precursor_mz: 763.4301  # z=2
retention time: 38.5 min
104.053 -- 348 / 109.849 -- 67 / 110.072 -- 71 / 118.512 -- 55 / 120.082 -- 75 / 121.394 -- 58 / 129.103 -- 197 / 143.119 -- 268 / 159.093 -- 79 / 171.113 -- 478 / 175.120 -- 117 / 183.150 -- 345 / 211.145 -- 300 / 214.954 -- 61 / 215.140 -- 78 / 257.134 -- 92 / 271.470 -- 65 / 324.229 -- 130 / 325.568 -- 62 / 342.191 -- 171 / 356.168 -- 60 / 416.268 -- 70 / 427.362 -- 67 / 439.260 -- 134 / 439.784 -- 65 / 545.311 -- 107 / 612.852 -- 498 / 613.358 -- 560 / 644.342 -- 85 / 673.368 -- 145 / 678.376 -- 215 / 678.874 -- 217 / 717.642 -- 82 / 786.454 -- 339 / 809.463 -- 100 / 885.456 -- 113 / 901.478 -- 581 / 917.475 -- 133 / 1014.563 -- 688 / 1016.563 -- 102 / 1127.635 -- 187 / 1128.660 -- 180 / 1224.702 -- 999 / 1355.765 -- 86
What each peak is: 175.120 y1 +R, 416.268 y3 +QL, 545.311 y4 +E, 673.368 y5 +Q, 786.454 y6 +L, 901.478 y7 +D, 1014.563 y8 +L, 1127.635 y9 +L, 1224.702 y10 +P, 612.852 y10²⁺, 1355.765 y11 +M, 678.376 y11²⁺, 171.113 b2 +AV, 143.119 a2, 183.150 internal-PL-CO, 211.145 internal-PL, 324.229 internal-PLL, 439.260 internal-PLLD, 104.053 immonium M, 613.358 y10²⁺ isotope, 678.874 y11²⁺ isotope
Ranked matches: {"AVMPLLDLQEQLR": 0.99}
Formula: C67H116N18O20S
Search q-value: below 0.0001
From protein: Polyribonucleotide nucleotidyltransferase (pnp, A0A4V0YQN0)
Protein positions: 215-227
Observed mass: 1524.846 Da
Order not shown by the fragments: A1-V2, Q11-L12

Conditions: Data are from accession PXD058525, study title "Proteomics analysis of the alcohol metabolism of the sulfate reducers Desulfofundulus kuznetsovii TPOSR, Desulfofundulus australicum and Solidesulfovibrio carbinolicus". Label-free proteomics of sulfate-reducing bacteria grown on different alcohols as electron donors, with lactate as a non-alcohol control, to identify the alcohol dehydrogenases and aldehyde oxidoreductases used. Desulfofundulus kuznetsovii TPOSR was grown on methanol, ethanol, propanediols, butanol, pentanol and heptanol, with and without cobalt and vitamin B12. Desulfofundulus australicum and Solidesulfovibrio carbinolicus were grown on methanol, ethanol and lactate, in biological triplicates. Sample conditions: material: cells; genotype: wild type; treatment: electron donor: ethanol; dose: 20 mM; medium: sulfate basal medium with cobalt and vitamin B12; time: mid-exponential phase. Proteins were subjected to digestion with trypsin. Data were collected with HCD fragmentation on Orbitrap Exploris 480.